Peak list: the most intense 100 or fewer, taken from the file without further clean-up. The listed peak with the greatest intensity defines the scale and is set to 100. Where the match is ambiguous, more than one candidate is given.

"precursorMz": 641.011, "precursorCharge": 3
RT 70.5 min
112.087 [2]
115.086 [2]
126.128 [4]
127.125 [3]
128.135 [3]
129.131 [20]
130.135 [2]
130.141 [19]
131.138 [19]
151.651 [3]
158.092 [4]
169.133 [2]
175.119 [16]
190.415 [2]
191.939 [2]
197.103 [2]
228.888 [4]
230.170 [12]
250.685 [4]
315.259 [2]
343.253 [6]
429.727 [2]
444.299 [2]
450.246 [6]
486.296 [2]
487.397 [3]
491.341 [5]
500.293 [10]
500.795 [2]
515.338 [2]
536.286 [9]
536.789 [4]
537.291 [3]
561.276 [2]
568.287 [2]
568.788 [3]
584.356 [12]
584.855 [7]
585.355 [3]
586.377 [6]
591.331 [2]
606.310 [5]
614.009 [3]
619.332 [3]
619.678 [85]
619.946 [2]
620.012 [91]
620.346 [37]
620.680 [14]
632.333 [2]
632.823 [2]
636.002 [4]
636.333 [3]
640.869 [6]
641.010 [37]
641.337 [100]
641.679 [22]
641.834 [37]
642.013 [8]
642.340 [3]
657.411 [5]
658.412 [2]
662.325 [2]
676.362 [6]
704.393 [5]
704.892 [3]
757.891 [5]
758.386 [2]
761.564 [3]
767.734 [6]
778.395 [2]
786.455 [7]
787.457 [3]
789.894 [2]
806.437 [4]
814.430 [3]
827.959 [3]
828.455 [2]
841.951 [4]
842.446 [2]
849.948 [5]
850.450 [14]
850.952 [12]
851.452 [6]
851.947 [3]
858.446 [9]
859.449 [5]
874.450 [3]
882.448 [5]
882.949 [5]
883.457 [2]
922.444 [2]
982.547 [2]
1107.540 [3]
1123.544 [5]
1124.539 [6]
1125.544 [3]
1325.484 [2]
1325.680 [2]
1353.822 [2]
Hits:
* [TMT6plex]-ITAAAEGRPVM[Oxidation]EFGAR 99%
Modified residues: a TMT 6/10/11-plex tag on the N-terminus and oxidation on M11
Monoisotopic mass: 1920.0090 Da
Share of listed intensity explained: 56%
Bond coverage: 9 of 15
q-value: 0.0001
Neutral mass: 1920.011 Da
Explained peaks: 112.087 immonium R-NH3, 126.128 reporter ion, 127.125 reporter ion, 128.135 reporter ion, 129.131 reporter ion, 130.135 reporter ion, 130.141 reporter ion, 131.138 reporter ion, 158.092 y1-NH3, 175.119 y1, 230.170 whole tag, 315.259 a1, 343.253 b1, 444.299 b2, 450.246 y4, 500.293 b8²⁺, 500.795 b8²⁺ 13C, 515.338 b3, 536.286 y10-CH4SO²⁺, 536.789 y10-CH4SO²⁺ 13C, 537.291 y10-CH4SO²⁺ 13C2, 561.276 y5-H2O, 568.287 y10²⁺, 568.788 y10²⁺ 13C, 586.377 b4, 619.678 p-CH4SO³⁺, 620.012 p-CH4SO³⁺ 13C, 620.346 p-CH4SO³⁺ 13C2, 620.680 p-CH4SO³⁺ 13C3, 641.010 p³⁺, 657.411 b5, 658.412 b5 13C, 662.325 y6-CH4SO, 757.891 y15-CH4SO²⁺, 758.386 y15-CH4SO²⁺ 13C, 786.455 b6, 787.457 b6 13C, 789.894 y15²⁺, 858.446 y8-CH4SO, 859.449 y8-CH4SO 13C, 922.444 y8, 982.547 b8-NH3

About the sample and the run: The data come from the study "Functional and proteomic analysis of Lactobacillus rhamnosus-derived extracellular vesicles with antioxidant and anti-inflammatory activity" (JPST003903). Biological source: Lacticaseibacillus rhamnosus. The sample: strain: BS-Pro-8 (KCTC 15876BP); material: bacterial vesicles (extracellular vesicles and cell-derived vesicles, pooled); method: TMT 6-plex, nano-LC C18, Orbitrap Exploris 480; tmt channels: extracellular vesicles and cell-derived vesicles. Protein digestion was performed with trypsin. The method of fragmentation was HCD.